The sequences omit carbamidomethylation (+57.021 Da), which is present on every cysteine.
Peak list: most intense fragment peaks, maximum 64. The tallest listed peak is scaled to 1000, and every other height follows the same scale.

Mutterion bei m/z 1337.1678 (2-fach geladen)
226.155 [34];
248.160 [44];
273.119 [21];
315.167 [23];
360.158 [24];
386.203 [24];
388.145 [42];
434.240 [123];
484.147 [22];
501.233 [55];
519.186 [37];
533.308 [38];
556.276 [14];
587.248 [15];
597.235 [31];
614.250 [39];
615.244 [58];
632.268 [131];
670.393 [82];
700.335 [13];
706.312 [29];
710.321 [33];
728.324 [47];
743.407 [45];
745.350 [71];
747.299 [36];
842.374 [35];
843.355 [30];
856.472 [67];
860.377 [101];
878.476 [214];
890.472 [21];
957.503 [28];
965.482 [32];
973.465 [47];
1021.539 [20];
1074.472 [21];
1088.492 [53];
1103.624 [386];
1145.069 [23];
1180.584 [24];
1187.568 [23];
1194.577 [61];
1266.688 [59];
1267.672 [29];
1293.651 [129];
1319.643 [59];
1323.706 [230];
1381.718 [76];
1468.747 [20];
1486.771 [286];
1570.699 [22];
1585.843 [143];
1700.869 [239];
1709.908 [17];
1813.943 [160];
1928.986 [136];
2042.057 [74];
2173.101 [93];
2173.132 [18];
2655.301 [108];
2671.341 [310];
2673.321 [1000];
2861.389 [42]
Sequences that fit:
1. ISNADMIDIDVYGYPKPTFVWTK 99%
Formula: C125H185N27O36S
Precursor mass error: +0.5 ppm
Bonds covered: 16 of 22
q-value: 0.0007
Protein match: Uncharacterized protein (NEMVEDRAFT_v1g241557, A7RYG4)
Protein positions: 122-144
Species: Nematostella vectensis
Measured neutral mass: 2672.321 Da
Order not shown by the fragments: I1-N3, P15-K16, P17-F19, T22-K23
What each peak is:
2673.321 prec
1103.624 y9
1486.771 y12
1700.869 y14
1323.706 y11
878.476 y7
1813.943 y15
1585.843 y13
1928.986 y16
632.268 b6
434.240 y3
860.377 b8
2173.101 y18
670.393 int. PKPTFV
2042.057 y17
745.350 b7
1266.688 y10
615.244 b6-NH3
501.233 b5
1088.492 b10
728.324 b7-NH3
973.465 b9
248.160 y2
388.145 int. SNAD
533.308 y4
842.374 b8-H2O
226.155 int. PK
843.355 b8-NH3
386.203 b4
360.158 int. DMI
1187.568 b11
315.167 b3
1570.699 b14
273.119 int. SNA
1468.747 y12-H2O
1021.539 y17(2+)

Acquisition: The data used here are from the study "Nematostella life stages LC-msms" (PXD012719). Source species: Nematostella vectensis. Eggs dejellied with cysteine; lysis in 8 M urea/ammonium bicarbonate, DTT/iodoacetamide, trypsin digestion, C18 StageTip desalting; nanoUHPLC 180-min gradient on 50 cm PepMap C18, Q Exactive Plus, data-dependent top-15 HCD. Enzyme used for proteolysis: trypsin. Fragments with a clear isotope pattern were recalculated as singly charged ions.